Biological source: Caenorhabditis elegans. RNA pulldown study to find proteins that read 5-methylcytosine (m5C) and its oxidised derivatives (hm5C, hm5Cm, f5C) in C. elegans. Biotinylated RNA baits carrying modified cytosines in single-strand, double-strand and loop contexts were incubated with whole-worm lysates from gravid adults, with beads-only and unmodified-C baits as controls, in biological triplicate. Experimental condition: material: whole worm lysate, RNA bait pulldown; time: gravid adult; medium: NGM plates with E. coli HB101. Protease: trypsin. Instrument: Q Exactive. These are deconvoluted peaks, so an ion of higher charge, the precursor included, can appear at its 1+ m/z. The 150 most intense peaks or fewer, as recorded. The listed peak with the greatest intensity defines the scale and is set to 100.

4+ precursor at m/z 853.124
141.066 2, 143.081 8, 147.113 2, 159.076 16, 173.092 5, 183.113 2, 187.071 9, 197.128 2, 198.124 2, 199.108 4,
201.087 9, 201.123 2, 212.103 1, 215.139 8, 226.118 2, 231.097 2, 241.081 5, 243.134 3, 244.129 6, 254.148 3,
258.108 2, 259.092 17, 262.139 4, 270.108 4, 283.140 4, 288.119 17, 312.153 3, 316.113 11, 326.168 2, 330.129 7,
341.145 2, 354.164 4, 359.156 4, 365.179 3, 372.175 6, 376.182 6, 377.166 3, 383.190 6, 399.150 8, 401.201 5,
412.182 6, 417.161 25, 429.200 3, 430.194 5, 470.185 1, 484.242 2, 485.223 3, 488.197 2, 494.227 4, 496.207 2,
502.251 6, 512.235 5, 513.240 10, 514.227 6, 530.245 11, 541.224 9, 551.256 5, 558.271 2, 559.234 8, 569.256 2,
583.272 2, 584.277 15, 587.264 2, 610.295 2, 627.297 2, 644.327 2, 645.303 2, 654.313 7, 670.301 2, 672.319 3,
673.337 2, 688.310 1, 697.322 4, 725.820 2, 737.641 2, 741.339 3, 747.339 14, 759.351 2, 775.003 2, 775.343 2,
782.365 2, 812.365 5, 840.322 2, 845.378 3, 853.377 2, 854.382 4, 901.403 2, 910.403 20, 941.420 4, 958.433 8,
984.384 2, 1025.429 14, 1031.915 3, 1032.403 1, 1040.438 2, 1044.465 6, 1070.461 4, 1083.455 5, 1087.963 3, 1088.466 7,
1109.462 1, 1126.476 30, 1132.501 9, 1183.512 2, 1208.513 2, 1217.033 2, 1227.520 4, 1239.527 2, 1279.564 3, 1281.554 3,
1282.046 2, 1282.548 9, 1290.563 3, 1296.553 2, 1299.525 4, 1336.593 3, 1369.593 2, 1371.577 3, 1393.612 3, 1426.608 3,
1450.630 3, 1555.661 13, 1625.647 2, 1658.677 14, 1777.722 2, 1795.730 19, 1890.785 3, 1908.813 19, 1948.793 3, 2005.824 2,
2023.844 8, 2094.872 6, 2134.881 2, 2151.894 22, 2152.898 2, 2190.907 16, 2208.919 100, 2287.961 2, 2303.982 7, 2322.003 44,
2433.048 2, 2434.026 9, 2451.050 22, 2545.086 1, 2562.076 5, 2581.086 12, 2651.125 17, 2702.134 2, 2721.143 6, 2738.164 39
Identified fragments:
y1	147.11
y2	262.14
y3	376.18
y4	513.24
y5	584.28
y6	747.34
y7	910.40
y8	1025.43
y9	1126.48
y12	1369.59
y14	1555.66
y15	1658.68
y16	1795.73
y17	1908.81
y18	2023.84
y19	2094.87
y20	2151.89
y21	2208.92
y22	2322.00
y23	2451.05
y25	2651.13
y26	2738.16
b2	143.08
b3	244.13
b5	430.19
b6	559.23
b7	672.32
b8	759.35
b11	1088.47
y3-NH3	359.16
y10-NH3	1208.51
y16-H2O	1777.72
y18-H2O	2005.82
y20-NH3	2134.88
y21-H2O	2190.91
y22-H2O	2303.98
y23-H2O	2433.05
y23-NH3	2434.03
y24-H2O	2562.08
y24-H2O++	1281.55
y26-NH3	2721.14
b3-H2O	226.12
b4-H2O	283.14
b5-H2O	412.18
b6-H2O	541.22
b7-H2O	654.31
b8-H2O	741.34
b10-H2O	941.42
b11-H2O	1070.46
a7	644.33
internal TG-H2O	141.07
internal TG	159.08
internal AT	173.09
internal IS-H2O	183.11
internal GE	187.07
internal AE	201.09
internal IS	201.12
internal EI-CO	215.14
internal EE-CO	231.10
internal EE-H2O	241.08
internal EI	243.13
internal EE	259.09
internal TGE-H2O	270.11
internal TGE	288.12
internal GEE	316.11
internal AEE	330.13
internal EEI-H2O	354.16
internal EEI	372.18
internal EISA	401.20
internal TGEE	417.16
internal GEEI	429.20
y24-H2O++ 13C	1282.05
y20 13C	2152.90
First choice: AATGEEISAEELGGADLHCGESGVTDYYAHNDK - 0.99
Chemical formula: C142H213N39O57S
Monoisotopic mass: 3408.4688 Da
Matched intensity: 75%
Bond coverage: 26 of 32
Protein match: Probable methylcrotonoyl-CoA carboxylase beta chain, mitochondrial (mccc-2, P34385)
Location: 294-326
Neutral mass: 3408.467 Da